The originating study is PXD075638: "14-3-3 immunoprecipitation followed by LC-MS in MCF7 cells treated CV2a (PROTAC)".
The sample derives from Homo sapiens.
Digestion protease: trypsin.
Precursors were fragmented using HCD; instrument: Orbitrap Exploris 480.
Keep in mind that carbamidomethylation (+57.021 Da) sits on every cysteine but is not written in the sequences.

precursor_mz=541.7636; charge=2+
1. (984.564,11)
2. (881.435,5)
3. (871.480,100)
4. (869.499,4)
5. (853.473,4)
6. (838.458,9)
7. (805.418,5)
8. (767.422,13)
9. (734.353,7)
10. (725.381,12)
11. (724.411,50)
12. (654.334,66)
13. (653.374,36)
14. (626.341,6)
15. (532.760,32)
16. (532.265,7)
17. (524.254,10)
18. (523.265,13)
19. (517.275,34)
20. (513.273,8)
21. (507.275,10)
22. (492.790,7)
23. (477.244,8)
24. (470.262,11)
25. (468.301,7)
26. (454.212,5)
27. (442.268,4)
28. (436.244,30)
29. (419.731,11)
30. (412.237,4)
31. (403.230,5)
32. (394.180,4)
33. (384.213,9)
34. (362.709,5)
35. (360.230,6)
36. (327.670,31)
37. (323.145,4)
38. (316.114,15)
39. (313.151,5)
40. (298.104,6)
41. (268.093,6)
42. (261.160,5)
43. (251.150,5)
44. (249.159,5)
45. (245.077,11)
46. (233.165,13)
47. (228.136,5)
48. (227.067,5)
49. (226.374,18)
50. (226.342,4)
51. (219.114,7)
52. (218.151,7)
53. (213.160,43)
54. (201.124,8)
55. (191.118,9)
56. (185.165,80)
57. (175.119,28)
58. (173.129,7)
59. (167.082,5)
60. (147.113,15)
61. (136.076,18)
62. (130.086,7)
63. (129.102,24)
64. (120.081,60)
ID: EDALHNLDR
Assignment confidence: very strong, 99%
Other contenders: -
Calculated mass: 1081.5152 Da
Error: -2.4 ppm
Explained intensity: 28%
Bonds covered: 7 of 8
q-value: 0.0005
Protein match: Serine/arginine-rich splicing factor 10 (SRSF10, O75494)
Residues: 65-73
Taxon: Homo sapiens
Cleavage: one end was not made by the enzyme
Marked peaks: y1+ = 175.119; b2-H2O+ = 227.067; b2+ = 245.077; b3-H2O+ = 298.104; b3+ = 316.114; y5++ = 327.670; y6++ = 384.213; y3+ = 403.230; y7++ = 419.731; y8++ = 477.244; y4+ = 517.275; precursor-H2O++ = 532.760; y5+ = 654.334; y6+ = 767.422; y7+ = 838.458